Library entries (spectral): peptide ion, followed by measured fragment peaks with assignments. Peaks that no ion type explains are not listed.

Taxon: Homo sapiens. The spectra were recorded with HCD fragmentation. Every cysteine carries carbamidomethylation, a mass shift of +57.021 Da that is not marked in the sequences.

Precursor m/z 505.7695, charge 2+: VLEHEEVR
110.07; 12 imm H
158.09; 3 y1-NH3
175.12; 16 y1
185.17; 69 a2
213.16; 31 b2
215.14; 5 internal-LE-CO
239.12; 3 internal-EH-CO
243.13; 5 internal-LE
249.10; 12 internal-EH-H2O
257.16; 3 y2-NH3
267.11; 13 internal-EH
274.19; 43 y2
335.17; 73 y5^2
342.20; 3 b3
362.18; 1 internal-LEH-H2O
378.14; 7 internal-EHE-H2O
380.19; 4 internal-LEH
385.22; 1 y3-H2O
390.69; 46 y6-H2O^2
396.15; 6 internal-EHE
399.69; 25 y6^2
403.23; 16 y3
447.23; 2 y7-H2O^2
451.27; 4 a4
456.23; 51 y7^2
479.26; 5 b4
495.22; 2 internal-HEEV
496.76; 4 precursor-H2O^2
509.24; 1 internal-LEHE
514.27; 4 y4-H2O
515.25; 2 y4-NH3
525.20; 3 internal-EHEE
532.28; 48 y4
580.31; 1 a5
608.31; 5 b5
652.31; 2 y5-NH3
669.33; 72 y5
709.35; 2 a6
737.35; 12 b6
780.37; 15 y6-H2O
798.38; 100 y6
836.42; 2 b7
911.46; 18 y7
Probability: 99%

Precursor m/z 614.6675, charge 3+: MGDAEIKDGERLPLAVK
129.10; 61 y1-H2O
130.09; 30 y1-NH3
147.11; 50 y1
161.07; 6 a2
189.07; 17 b2
201.09; 8 internal-AE
244.09; 14 internal-GDA
246.18; 20 y2
304.10; 37 b3
317.22; 7 y3
347.14; 7 a4
373.14; 8 internal-GDAE
375.14; 12 b4
491.81; 31 y9^2
504.18; 6 b5
513.64; 16 y14^3
551.98; 6 y15^3
570.99; 30 y16^3
608.99; 6 precursor-NH3^3
669.92; 35 y12^2
725.93; 6 y13-NH3^2
734.43; 20 y13^2
763.39; 12 b14^2
769.95; 41 y14^2
798.90; 23 b15^2
827.46; 19 y15^2
846.97; 7 y16-H2O^2
848.46; 17 b16^2
855.97; 76 y16^2
856.48; 100 y16^2 isotope
982.61; 15 y9
1079.61; 6 y10-H2O
1097.64; 12 y10
1225.74; 6 y11
Probability: 99%

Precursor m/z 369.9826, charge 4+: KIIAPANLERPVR
141.10; 2 internal-AP-CO
169.10; 2 internal-AP
175.12; 7 y1
186.09; 1 internal-AN
200.14; 2 internal-NL-CO
214.19; 1 a2
224.18; 2 b2-H2O
225.16; 1 b2-NH3
228.13; 1 internal-NL
242.19; 2 b2
262.18; 9 b5^2
264.17; 6 y4^2
283.14; 2 internal-PAN
319.69; 1 y5-H2O^2
327.28; 3 a3
328.70; 15 y5^2
337.26; 4 b3-H2O
338.24; 2 b3-NH3
351.21; 35 y9^3
355.27; 26 b3
376.73; 1 y6-NH3^2
385.24; 28 y6^2
398.31; 8 a4
408.30; 2 b4-H2O
409.28; 7 b4-NH3
426.31; 81 b4
433.26; 2 y7-H2O^2
433.75; 10 y7-NH3^2
442.26; 100 y7^2
469.27; 15 y8-NH3^2
477.78; 57 y8^2
510.32; 2 y4-NH3
517.79; 23 y9-NH3^2
523.36; 3 b5
526.31; 57 y9^2
561.82; 3 y10^2
594.40; 6 b6
639.36; 4 y5-NH3
708.45; 3 b7
752.44; 1 y6-NH3
Probability: 99%